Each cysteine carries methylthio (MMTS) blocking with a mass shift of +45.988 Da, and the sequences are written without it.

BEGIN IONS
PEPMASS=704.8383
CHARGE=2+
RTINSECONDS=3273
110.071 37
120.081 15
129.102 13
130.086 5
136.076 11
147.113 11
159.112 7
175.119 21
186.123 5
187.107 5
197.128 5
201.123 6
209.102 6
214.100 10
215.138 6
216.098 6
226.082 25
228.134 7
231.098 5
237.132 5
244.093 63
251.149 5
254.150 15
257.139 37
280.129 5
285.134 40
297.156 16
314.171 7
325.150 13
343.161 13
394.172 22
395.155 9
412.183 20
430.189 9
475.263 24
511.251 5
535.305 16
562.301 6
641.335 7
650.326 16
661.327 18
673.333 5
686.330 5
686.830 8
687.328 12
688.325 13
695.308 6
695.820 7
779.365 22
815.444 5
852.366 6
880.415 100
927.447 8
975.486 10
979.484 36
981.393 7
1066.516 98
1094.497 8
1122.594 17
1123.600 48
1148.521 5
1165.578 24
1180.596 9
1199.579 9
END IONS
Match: ENVSVTEDNFVR
Confidence in the match: high, 99%
Alternatives: -
Modifications: none; Formula: C59H93N17O23; Monoisotopic mass: 1407.6630 Da; Matched intensity: 49%; Backbone bonds with an ion: 7 of 11; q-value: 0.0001
Ion assignments:
175.119 y1
650.326 y5
779.365 y6
880.415 y7
979.484 y8
1066.516 y9
1165.578 y10
244.093 b2
343.161 b3
430.189 b4
226.082 b2-H2O
325.150 b3-H2O
412.183 b4-H2O
511.251 b5-H2O
216.098 a2
159.112 internal VS-CO
187.107 internal VS
201.123 internal VT
231.098 internal TE
120.081 immonium F

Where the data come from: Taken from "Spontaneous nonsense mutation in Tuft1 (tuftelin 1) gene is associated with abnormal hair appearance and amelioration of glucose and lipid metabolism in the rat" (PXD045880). Organism(s): Rattus norvegicus. Recorded for this sample: strain: BXH6 recombinant inbred; material: liver; genotype: Tuft1 nonsense mutant. Proteins were digested with trypsin. The peptide ions were fragmented by HCD; the mass spectrometer was Orbitrap Exploris 480.